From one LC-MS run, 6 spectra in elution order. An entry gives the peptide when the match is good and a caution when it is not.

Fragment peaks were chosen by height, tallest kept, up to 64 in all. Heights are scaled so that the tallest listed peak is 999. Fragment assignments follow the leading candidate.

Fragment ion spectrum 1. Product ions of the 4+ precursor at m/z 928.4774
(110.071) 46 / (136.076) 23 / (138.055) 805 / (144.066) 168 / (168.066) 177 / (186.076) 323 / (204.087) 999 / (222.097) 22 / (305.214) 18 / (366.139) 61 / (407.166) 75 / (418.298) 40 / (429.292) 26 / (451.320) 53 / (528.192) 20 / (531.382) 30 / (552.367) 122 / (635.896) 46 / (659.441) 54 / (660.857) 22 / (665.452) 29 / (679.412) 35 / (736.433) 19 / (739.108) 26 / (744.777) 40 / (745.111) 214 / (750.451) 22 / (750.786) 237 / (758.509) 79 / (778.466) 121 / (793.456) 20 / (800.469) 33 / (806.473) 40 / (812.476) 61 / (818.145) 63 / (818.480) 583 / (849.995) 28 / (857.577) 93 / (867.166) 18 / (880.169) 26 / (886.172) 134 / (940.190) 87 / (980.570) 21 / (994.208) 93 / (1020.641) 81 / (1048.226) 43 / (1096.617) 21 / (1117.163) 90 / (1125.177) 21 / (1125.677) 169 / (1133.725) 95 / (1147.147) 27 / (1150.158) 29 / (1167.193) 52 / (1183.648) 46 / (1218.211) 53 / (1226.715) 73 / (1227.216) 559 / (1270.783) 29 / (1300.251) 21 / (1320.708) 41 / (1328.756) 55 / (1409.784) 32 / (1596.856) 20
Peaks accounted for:
| m/z | ion |
|---|---|
| 451.320 | y1+ |
| 552.367 | y2+ |
| 665.452 | y3+ |
| 980.570 | y6+ |
| 418.298 | b1+ |
| 531.382 | b2+ |
| 659.441 | b3+ |
| 758.509 | b4+ |
| 857.577 | b5+ |
| 1020.641 | b6+ |
| 1133.725 | b7+ |
| 1270.783 | b8+ |
| 635.896 | b8++ |
| 679.412 | b9++ |
| 736.433 | b10++ |
| 793.456 | b11++ |
| 849.995 | b12++ |
| 138.055 | oxonium HexNAc fragment |
| 144.066 | oxonium HexNAc fragment |
| 168.066 | oxonium HexNAc-2H2O |
| 186.076 | oxonium HexNAc-H2O |
| 204.087 | oxonium HexNAc |
| 366.139 | oxonium HexHexNAc |
| 528.192 | oxonium Hex2HexNAc |
| 750.786 | Y0+++ |
| 818.480 | Y1+++ |
| 886.172 | Y2+++ |
| 940.190 | Y3+++ |
| 994.208 | Y4+++ |
| 1048.226 | Y5+++ |
| 1125.677 | Y0++ |
| 1227.216 | Y1++ |
| 1328.756 | Y2++ |
| 1409.784 | Y3++ |
| 110.071 | H immonium |
| 136.076 | Y immonium |
| 305.214 | tag ion |
Putative peptide: (tmtpro)-LLQVVYLHSNNITK(tmtpro), glycosylated (about 1461 Da of glycan, composition uncertain)
Estimated confidence: 90%
Neutral mass: 3709.880 Da

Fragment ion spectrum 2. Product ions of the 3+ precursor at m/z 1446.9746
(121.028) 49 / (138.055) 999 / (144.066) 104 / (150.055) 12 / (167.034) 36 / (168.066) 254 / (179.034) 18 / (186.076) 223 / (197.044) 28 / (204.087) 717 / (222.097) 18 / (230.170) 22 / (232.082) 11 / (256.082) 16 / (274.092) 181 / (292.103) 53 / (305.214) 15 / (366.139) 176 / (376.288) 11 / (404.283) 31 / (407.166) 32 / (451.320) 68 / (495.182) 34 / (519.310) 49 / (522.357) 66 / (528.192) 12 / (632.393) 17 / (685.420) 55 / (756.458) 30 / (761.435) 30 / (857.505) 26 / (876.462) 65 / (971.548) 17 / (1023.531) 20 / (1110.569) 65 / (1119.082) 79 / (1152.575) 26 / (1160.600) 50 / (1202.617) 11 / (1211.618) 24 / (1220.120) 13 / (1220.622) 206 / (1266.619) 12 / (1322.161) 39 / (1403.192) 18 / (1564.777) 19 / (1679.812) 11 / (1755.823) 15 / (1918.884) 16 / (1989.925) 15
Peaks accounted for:
| m/z | ion |
|---|---|
| 451.320 | y1+ |
| 522.357 | y2+ |
| 685.420 | y3+ |
| 756.458 | y4+ |
| 857.505 | y5+ |
| 971.548 | y6+ |
| 404.283 | b1+ |
| 519.310 | b2+ |
| 632.393 | b3+ |
| 761.435 | b4+ |
| 876.462 | b5+ |
| 1023.531 | b6+ |
| 1152.575 | b7+ |
| 1266.619 | b8+ |
| 376.288 | a1+ |
| 138.055 | oxonium HexNAc fragment |
| 144.066 | oxonium HexNAc fragment |
| 168.066 | oxonium HexNAc-2H2O |
| 186.076 | oxonium HexNAc-H2O |
| 204.087 | oxonium HexNAc |
| 366.139 | oxonium HexHexNAc |
| 528.192 | oxonium Hex2HexNAc |
| 1119.082 | Y0++ |
| 1220.622 | Y1++ |
| 1322.161 | Y2++ |
| 1403.192 | Y3++ |
| 305.214 | tag ion |
Putative peptide: (tmtpro)-VDLEDFENNTAYAK(tmtpro) plus an N-glycan near 2102 Da; its composition is open
Estimated confidence: 90%
Neutral mass: 4337.902 Da

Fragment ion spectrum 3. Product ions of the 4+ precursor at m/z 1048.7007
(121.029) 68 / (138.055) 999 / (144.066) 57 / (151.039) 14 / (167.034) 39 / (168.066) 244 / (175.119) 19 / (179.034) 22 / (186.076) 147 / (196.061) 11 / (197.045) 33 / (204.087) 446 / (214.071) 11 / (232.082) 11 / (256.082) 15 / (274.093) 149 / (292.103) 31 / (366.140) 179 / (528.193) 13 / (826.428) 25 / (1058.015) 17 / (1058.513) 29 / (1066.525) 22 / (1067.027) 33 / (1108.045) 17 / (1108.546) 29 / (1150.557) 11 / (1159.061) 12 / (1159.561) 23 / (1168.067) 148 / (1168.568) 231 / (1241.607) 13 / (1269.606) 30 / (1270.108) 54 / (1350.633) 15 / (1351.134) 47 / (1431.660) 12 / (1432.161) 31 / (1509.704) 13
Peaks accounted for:
| m/z | ion |
|---|---|
| 175.119 | y1+ |
| 826.428 | b5+ |
| 1241.607 | b9+ |
| 1058.513 | y9-NH3+ |
| 138.055 | oxonium HexNAc fragment |
| 144.066 | oxonium HexNAc fragment |
| 168.066 | oxonium HexNAc-2H2O |
| 186.076 | oxonium HexNAc-H2O |
| 204.087 | oxonium HexNAc |
| 274.093 | oxonium NeuAc-H2O |
| 292.103 | oxonium NeuAc |
| 366.140 | oxonium HexHexNAc |
| 528.193 | oxonium Hex2HexNAc |
| 1066.525 | Y0++ |
| 1168.067 | Y1++ |
| 1269.606 | Y2++ |
| 1350.633 | Y3++ |
| 1431.660 | Y4++ |
| 1067.027 | Y0++ isotope |
| 1168.568 | Y1++ isotope |
| 1270.108 | Y2++ isotope |
| 1432.161 | Y4++ isotope |
Putative peptide: (tmtpro)-GTFTDC(cam)ALANMTEQIR carrying about 2060 Da of N-glycan of unsettled composition
Estimated confidence: 90%
Neutral mass: 4190.774 Da

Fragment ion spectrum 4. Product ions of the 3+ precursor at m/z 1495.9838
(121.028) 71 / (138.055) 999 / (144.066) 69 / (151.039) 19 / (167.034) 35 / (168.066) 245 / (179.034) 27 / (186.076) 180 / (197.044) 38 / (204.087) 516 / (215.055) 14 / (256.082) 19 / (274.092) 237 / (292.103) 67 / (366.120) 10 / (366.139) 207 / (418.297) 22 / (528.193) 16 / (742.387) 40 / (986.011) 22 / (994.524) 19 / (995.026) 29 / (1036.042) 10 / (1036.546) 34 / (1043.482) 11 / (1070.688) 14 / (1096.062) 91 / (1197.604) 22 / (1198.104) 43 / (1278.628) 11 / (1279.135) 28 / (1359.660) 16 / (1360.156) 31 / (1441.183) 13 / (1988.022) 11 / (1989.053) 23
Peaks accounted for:
| m/z | ion |
|---|---|
| 742.387 | y5+ |
| 1043.482 | y8+ |
| 418.297 | b1+ |
| 138.055 | oxonium HexNAc fragment |
| 144.066 | oxonium HexNAc fragment |
| 168.066 | oxonium HexNAc-2H2O |
| 186.076 | oxonium HexNAc-H2O |
| 204.087 | oxonium HexNAc |
| 274.092 | oxonium NeuAc-H2O |
| 292.103 | oxonium NeuAc |
| 366.139 | oxonium HexHexNAc |
| 528.193 | oxonium Hex2HexNAc |
| 994.524 | Y0++ |
| 1096.062 | Y1++ |
| 1197.604 | Y2++ |
| 1278.628 | Y3++ |
| 1359.660 | Y4++ |
| 1988.022 | Y0+ |
| 995.026 | Y0++ isotope |
| 1198.104 | Y2++ isotope |
| 1279.135 | Y3++ isotope |
| 1360.156 | Y4++ isotope |
Putative peptide: (tmtpro)-LAN(HexNAc4Hex5NeuAc3)LTQGEDQYYLR as its M+2 isotope
Estimated confidence: 90%
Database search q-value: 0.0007 | From protein: Clusterin (CLU, P10909) | Neutral mass: 4484.930 Da (M+2 peak)

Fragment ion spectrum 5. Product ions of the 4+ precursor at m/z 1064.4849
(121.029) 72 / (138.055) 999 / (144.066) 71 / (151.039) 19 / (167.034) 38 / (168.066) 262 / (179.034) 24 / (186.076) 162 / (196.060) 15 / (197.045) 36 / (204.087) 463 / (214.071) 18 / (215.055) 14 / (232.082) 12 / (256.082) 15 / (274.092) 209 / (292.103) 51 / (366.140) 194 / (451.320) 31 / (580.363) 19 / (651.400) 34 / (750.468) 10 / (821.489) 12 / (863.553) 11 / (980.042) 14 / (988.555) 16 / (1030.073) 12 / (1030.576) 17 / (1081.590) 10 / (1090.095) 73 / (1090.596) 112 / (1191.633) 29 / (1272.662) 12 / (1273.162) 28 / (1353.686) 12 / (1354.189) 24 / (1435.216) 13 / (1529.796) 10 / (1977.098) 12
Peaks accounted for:
| m/z | ion |
|---|---|
| 451.320 | y1+ |
| 580.363 | y2+ |
| 651.400 | y3+ |
| 750.468 | y4+ |
| 863.553 | y5+ |
| 138.055 | oxonium HexNAc fragment |
| 144.066 | oxonium HexNAc fragment |
| 168.066 | oxonium HexNAc-2H2O |
| 186.076 | oxonium HexNAc-H2O |
| 204.087 | oxonium HexNAc |
| 274.092 | oxonium NeuAc-H2O |
| 292.103 | oxonium NeuAc |
| 366.140 | oxonium HexHexNAc |
| 988.555 | Y0++ |
| 1090.095 | Y1++ |
| 1191.633 | Y2++ |
| 1272.662 | Y3++ |
| 1353.686 | Y4++ |
| 1090.596 | Y1++ isotope |
| 1273.162 | Y3++ isotope |
| 1354.189 | Y4++ isotope |
Putative peptide: (tmtpro)-N(HexNAc5Hex6NeuAc1)MTLFSDLVAEK(tmtpro)
Estimated confidence: 90%
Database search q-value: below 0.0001 | From protein: Collagen alpha-2(VI) chain (COL6A2, P12110) | Neutral mass: 4253.910 Da

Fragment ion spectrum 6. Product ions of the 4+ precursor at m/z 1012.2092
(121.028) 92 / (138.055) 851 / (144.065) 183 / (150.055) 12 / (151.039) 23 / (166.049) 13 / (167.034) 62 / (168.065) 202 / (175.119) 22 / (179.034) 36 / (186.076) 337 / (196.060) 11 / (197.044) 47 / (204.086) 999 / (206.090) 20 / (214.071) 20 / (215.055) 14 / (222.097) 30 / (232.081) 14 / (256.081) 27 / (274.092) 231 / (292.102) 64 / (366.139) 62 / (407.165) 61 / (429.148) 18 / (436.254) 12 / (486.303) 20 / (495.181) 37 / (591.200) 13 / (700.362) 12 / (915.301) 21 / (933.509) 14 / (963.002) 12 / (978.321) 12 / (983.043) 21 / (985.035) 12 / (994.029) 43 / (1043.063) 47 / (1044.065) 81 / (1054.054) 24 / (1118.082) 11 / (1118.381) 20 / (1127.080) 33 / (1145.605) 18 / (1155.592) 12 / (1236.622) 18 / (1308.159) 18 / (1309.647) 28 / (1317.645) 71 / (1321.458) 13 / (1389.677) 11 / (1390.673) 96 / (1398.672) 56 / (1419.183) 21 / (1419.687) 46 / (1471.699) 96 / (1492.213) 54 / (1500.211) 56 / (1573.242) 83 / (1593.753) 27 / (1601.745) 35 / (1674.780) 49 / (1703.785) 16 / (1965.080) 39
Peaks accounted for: no ion series assigned
Putative peptide: no reliable match
Neutral mass: 4044.808 Da

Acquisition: The sample material stems from Homo sapiens. Sample details: material: aortic valve leaflet; extract: guanidine HCl extract, glycopeptide enriched (HILIC-Z); multiplexed groups: control valve, noncalcified and calcified regions of diseased valve, pooled reference. Digestion was done with trypsin. The fragmentation method was HCD, and the measurements were made on Orbitrap Ascend.